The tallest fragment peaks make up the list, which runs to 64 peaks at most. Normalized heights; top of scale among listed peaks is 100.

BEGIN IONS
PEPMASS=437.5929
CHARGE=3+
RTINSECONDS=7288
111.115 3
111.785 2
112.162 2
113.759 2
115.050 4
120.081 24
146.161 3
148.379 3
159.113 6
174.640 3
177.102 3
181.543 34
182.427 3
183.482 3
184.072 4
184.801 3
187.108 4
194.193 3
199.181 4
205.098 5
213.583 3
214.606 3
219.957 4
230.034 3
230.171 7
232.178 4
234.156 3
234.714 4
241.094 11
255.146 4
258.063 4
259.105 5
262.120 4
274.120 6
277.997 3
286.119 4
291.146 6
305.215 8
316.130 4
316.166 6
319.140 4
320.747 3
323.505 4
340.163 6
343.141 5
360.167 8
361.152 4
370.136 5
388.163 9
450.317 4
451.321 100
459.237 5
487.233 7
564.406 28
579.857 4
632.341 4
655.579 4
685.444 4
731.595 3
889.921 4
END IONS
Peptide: FGGGSVELLK(tmtpro)
Certainty: 99%
Lower-ranked matches: none
Mods: a TMTpro tag on K10; Chemical formula: C54[13C]7H100N12[15N]2O17; Monoisotopic mass: 1309.7566 Da; Mass error: +0.2 ppm; Cleavages seen: 5 of 9; Source protein: Trifunctional enzyme subunit alpha, mitochondrial (Hadha, Q8BMS1); Protein positions: 611-620; Organism: Mus musculus; Precursor neutral mass: 1309.757 Da; Order not fixed by the main ion series: F1-G2, S5-L8
Assignments:
m/z 115.05: internal GG
m/z 120.08: imm F
m/z 159.11: internal SV-CO
m/z 177.10: a2
m/z 187.11: internal SV
m/z 205.10: b2
m/z 259.11: internal GGGS
m/z 262.12: b3
m/z 291.15: a4
m/z 305.22: cleaved tag
m/z 319.14: b4
m/z 388.16: b5-H2O
m/z 451.32: y1
m/z 487.23: b6-H2O
m/z 564.41: y2

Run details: The sample under study is from Mus musculus. Experimental condition: strain: Ts65Dn x B6C3F1 offspring; material: cerebral cortex synaptic fraction; extract: Triton-insoluble synaptic fraction. The proteins were cleaved with trypsin. Instrument: Orbitrap Fusion.